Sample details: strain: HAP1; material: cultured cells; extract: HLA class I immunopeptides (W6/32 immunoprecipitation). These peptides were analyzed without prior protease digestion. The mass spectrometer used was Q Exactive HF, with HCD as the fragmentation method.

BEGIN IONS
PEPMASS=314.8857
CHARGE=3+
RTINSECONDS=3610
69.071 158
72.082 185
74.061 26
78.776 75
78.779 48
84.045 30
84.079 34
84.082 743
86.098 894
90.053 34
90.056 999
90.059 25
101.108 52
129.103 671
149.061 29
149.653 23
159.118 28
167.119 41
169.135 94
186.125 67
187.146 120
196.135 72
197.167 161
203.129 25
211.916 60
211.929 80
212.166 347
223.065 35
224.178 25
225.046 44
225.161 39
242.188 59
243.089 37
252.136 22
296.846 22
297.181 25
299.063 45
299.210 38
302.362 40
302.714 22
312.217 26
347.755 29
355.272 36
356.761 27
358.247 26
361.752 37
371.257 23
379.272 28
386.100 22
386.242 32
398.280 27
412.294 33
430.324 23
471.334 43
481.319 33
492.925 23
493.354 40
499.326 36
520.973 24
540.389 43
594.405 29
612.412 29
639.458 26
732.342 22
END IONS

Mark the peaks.
y1: 90.06
b2: 242.19
b3: 355.27
b4: 412.29
b5: 540.39
b6: 639.46
b2-H2O: 224.18
b2-NH3: 225.16
b3-H2O(2+): 169.14
b7-H2O(2+): 361.75
a1: 101.11
GK internal: 186.13
LGK internal: 299.21
GKVT internal: 386.24
LGKV internal: 398.28
imm(V): 72.08
imm(T): 74.06
imm(K-NH3): 84.08
imm(L/I): 86.10

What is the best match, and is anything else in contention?
1. KLLGKVTIA (confident)

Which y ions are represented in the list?
y1.

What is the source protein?
Histone H2A type 1-D (H2AC7, P20671), residues 96 to 104 (other genes whose proteins hold it: 6).

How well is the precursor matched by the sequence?
The calculated m/z comes out at 314.8831, for an error of +8.4 ppm.